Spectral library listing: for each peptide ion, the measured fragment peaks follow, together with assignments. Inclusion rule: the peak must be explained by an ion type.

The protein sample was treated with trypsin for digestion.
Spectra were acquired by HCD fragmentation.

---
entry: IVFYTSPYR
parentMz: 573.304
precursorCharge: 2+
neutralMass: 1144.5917
peaks:
  86.095: 2157  # imm L/I
  120.080: 1294  # imm F
  136.075: 1046  # imm Y
  175.118: 1344  # y1
  185.164: 4600  # a2
  213.160: 2080  # b2
  522.267: 1221  # y4
  564.288: 869  # prec-H2O++
  623.318: 2900  # y5
  786.378: 2405  # y6
  933.445: 10000  # y7
  1032.519: 1002  # y8
Confidence: high, 99%